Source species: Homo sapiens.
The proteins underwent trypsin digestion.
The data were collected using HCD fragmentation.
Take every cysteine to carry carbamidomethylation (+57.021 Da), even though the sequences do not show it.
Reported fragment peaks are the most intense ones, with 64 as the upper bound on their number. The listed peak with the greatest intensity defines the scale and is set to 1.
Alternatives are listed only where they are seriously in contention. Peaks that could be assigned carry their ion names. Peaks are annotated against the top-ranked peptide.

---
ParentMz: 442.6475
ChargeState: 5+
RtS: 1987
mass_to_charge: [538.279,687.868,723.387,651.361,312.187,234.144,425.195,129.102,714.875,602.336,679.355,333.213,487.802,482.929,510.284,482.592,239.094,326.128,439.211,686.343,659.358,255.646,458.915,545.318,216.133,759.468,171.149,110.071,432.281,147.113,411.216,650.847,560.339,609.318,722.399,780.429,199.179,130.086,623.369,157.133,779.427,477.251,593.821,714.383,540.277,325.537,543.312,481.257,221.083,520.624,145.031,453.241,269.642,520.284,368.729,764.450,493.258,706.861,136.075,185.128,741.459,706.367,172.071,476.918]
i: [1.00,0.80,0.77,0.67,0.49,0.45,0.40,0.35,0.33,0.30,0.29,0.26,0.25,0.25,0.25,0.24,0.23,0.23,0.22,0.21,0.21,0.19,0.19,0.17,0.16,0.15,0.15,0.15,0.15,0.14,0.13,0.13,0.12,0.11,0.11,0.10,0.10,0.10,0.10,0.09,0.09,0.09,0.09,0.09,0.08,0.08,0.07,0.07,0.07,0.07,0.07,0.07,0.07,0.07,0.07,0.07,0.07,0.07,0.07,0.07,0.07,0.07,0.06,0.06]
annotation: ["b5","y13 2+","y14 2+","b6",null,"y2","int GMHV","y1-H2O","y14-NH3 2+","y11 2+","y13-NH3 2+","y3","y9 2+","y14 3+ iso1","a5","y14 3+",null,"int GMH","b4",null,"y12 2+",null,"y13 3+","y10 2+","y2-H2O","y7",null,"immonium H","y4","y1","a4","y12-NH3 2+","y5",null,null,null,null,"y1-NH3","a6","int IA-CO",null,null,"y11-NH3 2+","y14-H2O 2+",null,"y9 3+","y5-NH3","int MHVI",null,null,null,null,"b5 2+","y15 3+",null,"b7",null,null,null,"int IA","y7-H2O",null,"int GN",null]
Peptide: LGMHVIIAGNNDSKAKQVVSK
Reliability: 0.99
PTMs: none; Elemental formula: C95H165N29O29S; Calculated mass: 2208.2049 Da; Explained intensity: 79%; Backbone bonds with an ion: 15 of 20; Source protein: Polyprenol dehydrogenase (DHRSX, Q8N5I4); Protein's organism: Homo sapiens; Order not fixed by the main ion series: L1-H4, S13-K14, A15-K16